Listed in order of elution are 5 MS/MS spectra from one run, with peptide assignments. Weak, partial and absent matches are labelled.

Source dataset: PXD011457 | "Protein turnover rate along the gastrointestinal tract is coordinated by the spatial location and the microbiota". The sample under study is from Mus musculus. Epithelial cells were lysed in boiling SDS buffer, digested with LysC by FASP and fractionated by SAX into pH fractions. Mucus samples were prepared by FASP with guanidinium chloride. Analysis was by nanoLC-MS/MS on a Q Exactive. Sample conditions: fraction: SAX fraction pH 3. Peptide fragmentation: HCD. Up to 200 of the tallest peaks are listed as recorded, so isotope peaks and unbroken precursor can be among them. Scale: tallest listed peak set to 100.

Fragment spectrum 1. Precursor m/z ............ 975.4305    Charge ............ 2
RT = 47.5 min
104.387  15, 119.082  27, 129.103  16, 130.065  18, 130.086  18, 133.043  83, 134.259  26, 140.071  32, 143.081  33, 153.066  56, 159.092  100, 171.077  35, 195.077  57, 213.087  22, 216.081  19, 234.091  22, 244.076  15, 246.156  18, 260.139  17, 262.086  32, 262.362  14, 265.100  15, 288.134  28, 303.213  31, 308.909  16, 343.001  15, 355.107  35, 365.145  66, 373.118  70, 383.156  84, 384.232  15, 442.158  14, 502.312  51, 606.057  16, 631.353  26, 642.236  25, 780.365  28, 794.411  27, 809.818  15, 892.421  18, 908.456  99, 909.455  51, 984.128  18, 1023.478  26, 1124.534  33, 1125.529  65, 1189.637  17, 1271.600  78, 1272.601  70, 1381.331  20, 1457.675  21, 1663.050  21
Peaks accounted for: 303.213 -> y2 +RK; 502.312 -> y4 +QA; 631.353 -> y5 +E; 794.411 -> y6 +Y; 908.456 -> y7 +N; 1023.478 -> y8 +D; 1124.534 -> y9 +T; 1271.600 -> y10 +F; 1457.675 -> y11 +W; 129.103 -> y1-H2O; 130.086 -> y1-NH3; 213.087 -> b2-H2O; 373.118 -> b3-H2O; 133.043 -> imm C(cam); 159.092 -> imm W; 909.455 -> y7 isotope; 1125.529 -> y9 isotope; 1272.601 -> y10 isotope
Peptide: ETC[Carbamidomethyl]TWFTDNYEQARK selected as M+1
Confidence: 99%
Next best: none close
Chemical formula: C84H121N23O29S
Calculated monoisotopic mass: 1947.8421 Da
Bond coverage: 9 of 14
Protein match: GDP-L-fucose synthase (Gfus, P23591)
Protein's organism: Mus musculus

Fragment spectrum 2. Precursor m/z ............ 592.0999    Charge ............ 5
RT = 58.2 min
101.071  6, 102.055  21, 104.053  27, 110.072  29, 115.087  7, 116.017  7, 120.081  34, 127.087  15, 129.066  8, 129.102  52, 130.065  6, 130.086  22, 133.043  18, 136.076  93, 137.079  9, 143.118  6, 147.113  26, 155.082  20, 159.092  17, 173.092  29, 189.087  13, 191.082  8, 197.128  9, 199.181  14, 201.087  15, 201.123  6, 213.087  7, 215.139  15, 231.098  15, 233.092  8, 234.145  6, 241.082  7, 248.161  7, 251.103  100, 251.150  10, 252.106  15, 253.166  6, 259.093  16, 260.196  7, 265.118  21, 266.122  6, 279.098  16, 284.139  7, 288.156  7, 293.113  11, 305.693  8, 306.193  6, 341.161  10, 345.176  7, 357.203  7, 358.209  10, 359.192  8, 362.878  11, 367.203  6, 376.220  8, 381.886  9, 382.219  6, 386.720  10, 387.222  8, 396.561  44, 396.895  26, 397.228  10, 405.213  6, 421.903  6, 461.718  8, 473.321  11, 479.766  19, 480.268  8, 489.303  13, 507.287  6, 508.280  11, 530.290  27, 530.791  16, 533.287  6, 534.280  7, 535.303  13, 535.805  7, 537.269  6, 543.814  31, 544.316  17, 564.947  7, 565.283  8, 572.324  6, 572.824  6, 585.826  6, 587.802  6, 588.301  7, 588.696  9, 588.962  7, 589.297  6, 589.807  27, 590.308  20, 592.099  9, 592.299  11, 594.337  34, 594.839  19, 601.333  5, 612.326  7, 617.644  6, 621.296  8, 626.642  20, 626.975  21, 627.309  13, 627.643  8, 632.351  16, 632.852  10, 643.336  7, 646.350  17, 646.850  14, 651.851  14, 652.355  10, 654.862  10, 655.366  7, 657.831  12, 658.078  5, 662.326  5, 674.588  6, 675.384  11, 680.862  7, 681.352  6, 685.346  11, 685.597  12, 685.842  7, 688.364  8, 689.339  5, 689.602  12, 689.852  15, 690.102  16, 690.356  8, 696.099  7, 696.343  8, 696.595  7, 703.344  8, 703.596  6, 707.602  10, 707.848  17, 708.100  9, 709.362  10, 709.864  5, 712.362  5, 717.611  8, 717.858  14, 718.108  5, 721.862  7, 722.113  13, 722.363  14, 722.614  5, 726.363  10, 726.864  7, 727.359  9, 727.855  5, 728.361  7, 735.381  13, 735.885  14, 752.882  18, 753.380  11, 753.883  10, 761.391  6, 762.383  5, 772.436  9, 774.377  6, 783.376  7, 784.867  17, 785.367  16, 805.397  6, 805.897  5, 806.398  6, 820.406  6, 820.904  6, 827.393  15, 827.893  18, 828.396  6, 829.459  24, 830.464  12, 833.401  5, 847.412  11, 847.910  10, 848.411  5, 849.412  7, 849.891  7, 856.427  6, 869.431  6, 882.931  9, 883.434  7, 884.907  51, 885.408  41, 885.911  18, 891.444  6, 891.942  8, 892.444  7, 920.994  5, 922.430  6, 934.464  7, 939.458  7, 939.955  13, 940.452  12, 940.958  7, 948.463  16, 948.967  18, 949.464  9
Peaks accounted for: 147.113 -> y1 +K; 248.161 -> y2 +T; 376.220 -> y3 +Q; 489.303 -> y4 +I; 675.384 -> y5 +W; 772.436 -> y6 +P; 386.720 -> y6++; 829.459 -> y7 +G; 530.290 -> y9++ +MV; 856.427 -> b14++; 891.942 -> b15++ +A; 129.102 -> y1-H2O; 130.086 -> y1-NH3; 358.209 -> y3-H2O; 359.192 -> y3-NH3; 721.862 -> y13-NH3++; 783.376 -> b13-H2O++; 847.412 -> b14-H2O++; 882.931 -> b15-H2O++; 939.955 -> b16-H2O++; 101.071 -> a1; 588.301 -> prec-H2O^5; 341.161 -> internal GPW; 397.228 -> internal PWI; 102.055 -> imm E; 104.053 -> imm M; 110.072 -> imm H; 120.081 -> imm F; 159.092 -> imm W; 387.222 -> y6++ isotope; 530.791 -> y9++ isotope; 722.363 -> y13-NH3++ isotope; 830.464 -> y7 isotope; 847.910 -> b14-H2O++ isotope; 848.411 -> b14-H2O++ 2nd isotope; 883.434 -> b15-H2O++ isotope; 892.444 -> b15++ isotope; 940.452 -> b16-H2O++ isotope; 940.958 -> b16-H2O++ 2nd isotope
Peptide: QQSN[Deamidated]EHLRRQFASQANMVGPWIQTK selected as M+1
Confidence: 40%
Next best: Q[Deamidated]QSNEHLRRQFASQANMVGPWIQTK selected as M+1, 10%; QQSNEHLRRQFASQ[Deamidated]ANMVGPWIQTK selected as M+1, 10%; QQSNEHLRRQFASQAN[Deamidated]MVGPWIQTK selected as M+1, 10%

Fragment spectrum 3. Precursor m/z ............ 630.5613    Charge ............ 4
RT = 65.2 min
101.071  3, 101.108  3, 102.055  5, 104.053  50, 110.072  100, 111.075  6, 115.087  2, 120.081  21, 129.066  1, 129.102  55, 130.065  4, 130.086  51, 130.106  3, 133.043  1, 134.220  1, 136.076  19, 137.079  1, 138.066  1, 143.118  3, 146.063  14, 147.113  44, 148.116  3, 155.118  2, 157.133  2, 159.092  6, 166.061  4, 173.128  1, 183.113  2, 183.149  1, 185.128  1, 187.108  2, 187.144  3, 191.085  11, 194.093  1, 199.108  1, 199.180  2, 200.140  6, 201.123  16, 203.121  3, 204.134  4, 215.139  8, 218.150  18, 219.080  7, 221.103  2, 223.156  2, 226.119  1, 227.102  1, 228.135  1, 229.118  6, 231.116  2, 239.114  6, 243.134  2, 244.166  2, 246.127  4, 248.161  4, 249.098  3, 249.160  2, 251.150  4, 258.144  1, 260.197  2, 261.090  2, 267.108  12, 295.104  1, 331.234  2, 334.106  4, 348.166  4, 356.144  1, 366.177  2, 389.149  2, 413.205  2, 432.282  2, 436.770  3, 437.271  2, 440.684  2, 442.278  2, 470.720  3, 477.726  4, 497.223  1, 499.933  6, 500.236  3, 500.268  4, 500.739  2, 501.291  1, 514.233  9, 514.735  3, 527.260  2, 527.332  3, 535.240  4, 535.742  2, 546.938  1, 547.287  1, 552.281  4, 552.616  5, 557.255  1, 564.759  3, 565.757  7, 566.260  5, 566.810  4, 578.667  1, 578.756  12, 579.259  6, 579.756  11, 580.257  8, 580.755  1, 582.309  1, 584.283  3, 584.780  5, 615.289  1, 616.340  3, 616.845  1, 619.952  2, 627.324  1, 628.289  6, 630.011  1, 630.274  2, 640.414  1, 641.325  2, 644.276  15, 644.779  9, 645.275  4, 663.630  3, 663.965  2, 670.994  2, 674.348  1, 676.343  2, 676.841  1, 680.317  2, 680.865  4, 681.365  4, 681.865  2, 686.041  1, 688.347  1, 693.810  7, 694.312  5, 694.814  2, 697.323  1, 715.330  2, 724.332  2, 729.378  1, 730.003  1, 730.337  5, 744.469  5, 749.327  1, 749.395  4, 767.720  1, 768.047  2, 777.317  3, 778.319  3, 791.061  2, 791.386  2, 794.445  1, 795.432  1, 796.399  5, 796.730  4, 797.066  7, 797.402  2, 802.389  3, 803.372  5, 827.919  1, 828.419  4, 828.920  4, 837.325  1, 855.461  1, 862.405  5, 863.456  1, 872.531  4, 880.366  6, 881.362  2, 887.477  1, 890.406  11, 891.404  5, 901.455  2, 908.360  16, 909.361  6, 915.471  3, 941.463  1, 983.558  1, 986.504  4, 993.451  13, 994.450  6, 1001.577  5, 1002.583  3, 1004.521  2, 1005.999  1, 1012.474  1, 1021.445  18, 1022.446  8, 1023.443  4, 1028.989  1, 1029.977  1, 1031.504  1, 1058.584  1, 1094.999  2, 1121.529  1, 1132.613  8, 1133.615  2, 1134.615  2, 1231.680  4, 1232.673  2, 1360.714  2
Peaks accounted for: 147.113 -> y1 +K; 218.150 -> y2 +A; 331.234 -> y3 +I; 432.282 -> y4 +T; 744.469 -> y7 +GRV; 872.531 -> y8 +Q; 436.770 -> y8++; 1001.577 -> y9 +E; 501.291 -> y9++; 1132.613 -> y10 +M; 566.810 -> y10++; 1231.680 -> y11 +V; 616.340 -> y11++; 1360.714 -> y12 +E; 680.865 -> y12++; 749.395 -> y13++ +H; 499.933 -> y13+++; 796.399 -> y21+++; 219.080 -> b2 +MS; 334.106 -> b3 +D; 837.325 -> b7; 908.360 -> b8 +A; 1021.445 -> b9 +I; 644.276 -> b11++ +HE; 693.810 -> b12++ +V; 730.003 -> b19+++; 129.102 -> y1-H2O; 130.086 -> y1-NH3; 200.140 -> y2-H2O; 201.123 -> y2-NH3; 983.558 -> y9-H2O; 191.085 -> a2; 880.366 -> a8; 993.451 -> a9; 157.133 -> internal AI-CO; 185.128 -> internal AI; 187.144 -> internal TI-CO; 203.121 -> internal VM-CO; 215.139 -> internal TI; 223.156 -> internal IH-CO; 229.118 -> internal EV; 231.116 -> internal VM; 239.114 -> internal HE-CO; 249.098 -> internal HE-H2O; 251.150 -> internal IH; 261.090 -> internal ME; 267.108 -> internal HE; 348.166 -> internal HEV-H2O; 366.177 -> internal HEV; 389.149 -> internal MEQ; 442.278 -> internal RTAI; 101.071 -> imm Q; 101.108 -> imm K; 102.055 -> imm E; 104.053 -> imm M; 110.072 -> imm H; 111.075 -> imm H isotope; 130.106 -> y1-H2O isotope; 148.116 -> y1 isotope; 437.271 -> y8++ isotope; 500.268 -> y13+++ isotope; 616.845 -> y11++ isotope; 644.779 -> b11++ isotope; 645.275 -> b11++ 2nd isotope; 681.365 -> y12++ isotope; 681.865 -> y12++ 2nd isotope; 694.312 -> b12++ isotope; 694.814 -> b12++ 2nd isotope; 730.337 -> b19+++ isotope; 796.730 -> y21+++ isotope; 797.066 -> y21+++ 2nd isotope; 797.402 -> y21+++ 3rd isotope; 881.362 -> a8 isotope; 909.361 -> b8 isotope; 994.450 -> a9 isotope; 1002.583 -> y9 isotope; 1022.446 -> b9 isotope; 1023.443 -> b9 2nd isotope; 1133.615 -> y10 isotope; 1134.615 -> y10 2nd isotope; 1232.673 -> y11 isotope
Peptide: MSDMDRTAIHEVMEQGRVTIAK selected as M+1
Confidence: 99%
Next best: none close
Chemical formula: C103H176N32O35S3
Calculated monoisotopic mass: 2517.2138 Da
Bond coverage: 16 of 21
Protein match: DNA replication licensing factor MCM3 (Mcm3, P25206)
Protein's organism: Mus musculus

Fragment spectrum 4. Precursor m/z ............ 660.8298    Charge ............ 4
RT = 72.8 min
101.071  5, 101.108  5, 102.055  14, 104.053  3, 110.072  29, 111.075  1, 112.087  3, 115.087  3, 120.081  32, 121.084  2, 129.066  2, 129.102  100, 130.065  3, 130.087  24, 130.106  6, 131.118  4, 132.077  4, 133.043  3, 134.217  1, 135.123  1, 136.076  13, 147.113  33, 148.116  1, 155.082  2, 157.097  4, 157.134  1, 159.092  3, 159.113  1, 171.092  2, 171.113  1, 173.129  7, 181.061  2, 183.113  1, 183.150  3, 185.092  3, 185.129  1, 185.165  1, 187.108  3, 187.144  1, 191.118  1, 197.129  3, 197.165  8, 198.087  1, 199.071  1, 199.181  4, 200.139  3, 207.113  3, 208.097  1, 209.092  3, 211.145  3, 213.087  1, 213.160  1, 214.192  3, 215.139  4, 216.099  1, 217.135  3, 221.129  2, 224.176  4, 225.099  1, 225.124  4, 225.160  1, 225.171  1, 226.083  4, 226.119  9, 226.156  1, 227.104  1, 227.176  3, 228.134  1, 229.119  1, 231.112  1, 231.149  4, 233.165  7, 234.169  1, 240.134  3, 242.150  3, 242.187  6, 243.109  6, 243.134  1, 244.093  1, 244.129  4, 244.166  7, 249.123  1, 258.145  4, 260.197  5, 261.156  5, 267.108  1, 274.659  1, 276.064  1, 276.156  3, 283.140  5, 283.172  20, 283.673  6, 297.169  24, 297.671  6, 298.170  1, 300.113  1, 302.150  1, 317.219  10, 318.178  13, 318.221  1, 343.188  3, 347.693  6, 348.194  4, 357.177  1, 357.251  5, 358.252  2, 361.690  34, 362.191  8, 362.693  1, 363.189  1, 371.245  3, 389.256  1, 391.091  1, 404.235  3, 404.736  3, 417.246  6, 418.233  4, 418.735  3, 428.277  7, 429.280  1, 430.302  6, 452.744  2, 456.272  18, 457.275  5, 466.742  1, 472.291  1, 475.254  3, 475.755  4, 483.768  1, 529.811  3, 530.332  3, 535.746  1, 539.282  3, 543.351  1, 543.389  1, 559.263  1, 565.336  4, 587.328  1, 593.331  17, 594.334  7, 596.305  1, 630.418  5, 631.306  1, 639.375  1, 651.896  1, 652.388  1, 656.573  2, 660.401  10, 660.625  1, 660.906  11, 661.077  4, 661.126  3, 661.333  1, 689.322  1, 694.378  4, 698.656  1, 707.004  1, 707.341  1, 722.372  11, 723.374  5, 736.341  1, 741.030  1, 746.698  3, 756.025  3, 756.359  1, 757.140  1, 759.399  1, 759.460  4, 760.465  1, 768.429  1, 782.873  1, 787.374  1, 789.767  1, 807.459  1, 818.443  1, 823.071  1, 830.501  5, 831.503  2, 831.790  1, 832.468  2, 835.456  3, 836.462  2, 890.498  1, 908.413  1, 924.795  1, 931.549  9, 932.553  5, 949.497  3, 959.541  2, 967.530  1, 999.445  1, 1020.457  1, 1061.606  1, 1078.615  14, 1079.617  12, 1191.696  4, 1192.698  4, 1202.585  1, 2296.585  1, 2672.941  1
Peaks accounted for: 147.113 -> y1 +K; 261.156 -> y2 +N; 318.178 -> y3 +G; 417.246 -> y4 +V; 530.332 -> y5 +L; 959.541 -> y8 +C[Carbamidomethyl]RI; 529.811 -> y9++ +V; 587.328 -> y10++ +D; 343.188 -> b2 +RW; 456.272 -> b3 +L; 593.331 -> b4 +H; 297.169 -> b4++; 722.372 -> b5 +E; 361.690 -> b5++; 835.456 -> b6 +I; 418.233 -> b6++; 949.497 -> b7 +N; 475.254 -> b7++; 539.282 -> b8++ +Q; 596.305 -> b9++ +N; 129.102 -> y1-H2O; 130.087 -> y1-NH3; 244.129 -> y2-NH3; 466.742 -> b7-NH3++; 428.277 -> a3; 565.336 -> a4; 694.378 -> a5; 807.459 -> a6; 357.177 -> internal EIN; 391.091 -> internal C[Carbamidomethyl]DD; 101.071 -> imm Q; 101.108 -> imm K; 102.055 -> imm E; 110.072 -> imm H; 112.087 -> imm R-NH3; 133.043 -> imm C(cam); 159.092 -> imm W; 111.075 -> imm H isotope; 130.106 -> y1-H2O isotope; 148.116 -> y1 isotope; 297.671 -> b4++ isotope; 298.170 -> b4++ 2nd isotope; 362.191 -> b5++ isotope; 362.693 -> b5++ 2nd isotope; 418.735 -> b6++ isotope; 429.280 -> a3 isotope; 457.275 -> b3 isotope; 475.755 -> b7++ isotope; 594.334 -> b4 isotope; 723.374 -> b5 isotope; 836.462 -> b6 isotope
Peptide: RWLHEINQNC[Carbamidomethyl]DDVC[Carbamidomethyl]RILVGNK selected as M+1
Confidence: 99%
Next best: none close
Chemical formula: C111H179N37O34S2
Calculated monoisotopic mass: 2638.2857 Da
Bond coverage: 16 of 20
Protein match: Ras-related protein Rab-35 (Rab35, Q6PHN9)
Protein's organism: Mus musculus

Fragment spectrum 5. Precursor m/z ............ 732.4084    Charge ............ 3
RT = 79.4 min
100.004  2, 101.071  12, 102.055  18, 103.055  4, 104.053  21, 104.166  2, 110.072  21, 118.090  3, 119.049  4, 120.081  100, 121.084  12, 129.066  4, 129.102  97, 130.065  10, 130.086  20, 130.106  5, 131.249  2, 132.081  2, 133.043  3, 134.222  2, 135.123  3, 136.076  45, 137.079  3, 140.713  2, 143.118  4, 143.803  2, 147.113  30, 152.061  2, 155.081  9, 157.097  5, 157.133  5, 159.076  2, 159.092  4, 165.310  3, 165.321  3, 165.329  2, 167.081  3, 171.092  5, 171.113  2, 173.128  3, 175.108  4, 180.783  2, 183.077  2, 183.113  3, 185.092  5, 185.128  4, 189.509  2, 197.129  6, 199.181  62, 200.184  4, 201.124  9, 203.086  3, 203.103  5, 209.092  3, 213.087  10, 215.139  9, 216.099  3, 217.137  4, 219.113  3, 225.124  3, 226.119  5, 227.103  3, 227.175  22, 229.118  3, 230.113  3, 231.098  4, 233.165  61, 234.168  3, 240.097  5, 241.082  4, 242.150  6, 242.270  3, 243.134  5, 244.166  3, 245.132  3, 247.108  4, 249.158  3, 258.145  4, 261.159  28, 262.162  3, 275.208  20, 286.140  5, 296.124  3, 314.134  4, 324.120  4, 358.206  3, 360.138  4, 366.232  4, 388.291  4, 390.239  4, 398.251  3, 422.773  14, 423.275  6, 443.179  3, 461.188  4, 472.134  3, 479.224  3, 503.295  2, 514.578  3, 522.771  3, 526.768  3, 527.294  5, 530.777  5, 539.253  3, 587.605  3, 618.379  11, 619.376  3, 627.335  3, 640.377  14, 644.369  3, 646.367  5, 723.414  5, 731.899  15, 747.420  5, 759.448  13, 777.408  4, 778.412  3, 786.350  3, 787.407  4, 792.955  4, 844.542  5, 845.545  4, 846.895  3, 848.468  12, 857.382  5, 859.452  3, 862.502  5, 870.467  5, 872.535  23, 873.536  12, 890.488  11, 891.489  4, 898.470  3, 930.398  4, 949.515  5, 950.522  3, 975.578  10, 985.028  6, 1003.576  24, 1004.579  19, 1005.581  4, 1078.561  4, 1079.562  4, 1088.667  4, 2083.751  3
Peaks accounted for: 147.113 -> y1 +K; 275.208 -> y2 +K; 388.291 -> y3 +I; 618.379 -> y5 +ET; 747.420 -> y6 +E; 848.468 -> y7 +T; 949.515 -> y8 +T; 1078.561 -> y9 +E; 227.175 -> b2 +IL; 390.239 -> b3 +Y; 759.448 -> b6 +VRN; 872.535 -> b7 +L; 1003.576 -> b8 +M; 129.102 -> y1-H2O; 130.086 -> y1-NH3; 530.777 -> y9-H2O++; 199.181 -> a2; 844.542 -> a7; 975.578 -> a8; 360.138 -> internal TEE; 461.188 -> internal ETTE; 102.055 -> imm E; 104.053 -> imm M; 136.076 -> imm Y; 130.106 -> y1-H2O isotope; 137.079 -> imm Y isotope; 200.184 -> a2 isotope; 619.376 -> y5 isotope; 845.545 -> a7 isotope; 873.536 -> b7 isotope; 950.522 -> y8 isotope; 1004.579 -> b8 isotope; 1005.581 -> b8 2nd isotope; 1079.562 -> y9 isotope
Peptide: ILYVRNLMIETTEETIKK selected as M+1
Confidence: 99%
Next best: none close
Chemical formula: C98H168N24O30S
Calculated monoisotopic mass: 2193.2079 Da
Bond coverage: 13 of 17
Protein match: RNA-binding protein 47 (Rbm47, Q91WT8)
Protein's organism: Mus musculus